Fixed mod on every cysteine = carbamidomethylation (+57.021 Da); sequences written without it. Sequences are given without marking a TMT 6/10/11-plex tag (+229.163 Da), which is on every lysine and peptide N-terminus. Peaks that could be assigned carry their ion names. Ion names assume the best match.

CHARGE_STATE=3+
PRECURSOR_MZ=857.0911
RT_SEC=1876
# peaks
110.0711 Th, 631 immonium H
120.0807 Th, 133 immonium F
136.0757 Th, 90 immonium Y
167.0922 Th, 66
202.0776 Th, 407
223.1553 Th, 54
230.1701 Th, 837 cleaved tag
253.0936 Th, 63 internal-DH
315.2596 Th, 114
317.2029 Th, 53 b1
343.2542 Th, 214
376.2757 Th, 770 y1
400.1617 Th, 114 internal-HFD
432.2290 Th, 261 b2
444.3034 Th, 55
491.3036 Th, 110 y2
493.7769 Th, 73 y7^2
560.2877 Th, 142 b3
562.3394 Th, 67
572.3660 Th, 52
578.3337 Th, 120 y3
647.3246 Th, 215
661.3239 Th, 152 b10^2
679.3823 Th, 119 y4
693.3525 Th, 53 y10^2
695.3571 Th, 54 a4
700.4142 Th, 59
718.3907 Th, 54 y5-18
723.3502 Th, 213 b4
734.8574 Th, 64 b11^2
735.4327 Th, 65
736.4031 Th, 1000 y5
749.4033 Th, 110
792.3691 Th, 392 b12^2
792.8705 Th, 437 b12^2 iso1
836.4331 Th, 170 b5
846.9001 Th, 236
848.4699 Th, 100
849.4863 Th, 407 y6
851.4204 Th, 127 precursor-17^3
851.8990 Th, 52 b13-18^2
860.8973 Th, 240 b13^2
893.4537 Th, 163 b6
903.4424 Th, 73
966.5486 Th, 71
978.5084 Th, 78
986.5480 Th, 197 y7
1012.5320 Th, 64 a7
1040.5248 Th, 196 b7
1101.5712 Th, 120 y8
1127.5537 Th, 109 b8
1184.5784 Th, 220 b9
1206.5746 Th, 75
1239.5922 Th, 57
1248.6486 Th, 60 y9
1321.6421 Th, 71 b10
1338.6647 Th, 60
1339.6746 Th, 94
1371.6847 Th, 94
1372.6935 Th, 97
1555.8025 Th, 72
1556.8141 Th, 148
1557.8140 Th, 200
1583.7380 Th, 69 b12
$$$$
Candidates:
  SDQYLGFSGHFDHIGTSDK (confidence 0.99)
Modifications: only the fixed ones
Chemical formula: C109[13C]8H171N27[15N]2O36
Calculated monoisotopic mass: 2568.2651 Da
Intensity explained: 74%
Bond coverage: 18 of 18
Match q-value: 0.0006
Precursor neutral mass: 2568.251 Da
Stretches of unproven order: none

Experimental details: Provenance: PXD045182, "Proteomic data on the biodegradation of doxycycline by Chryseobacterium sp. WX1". The sample is from Chryseobacterium sp. P567. The sample: strain: WX1; material: cells; time: 24 h; medium: doxycycline degradation medium. The peptides result from digestion with trypsin. Spectra from Orbitrap Exploris 480, fragmentation method HCD.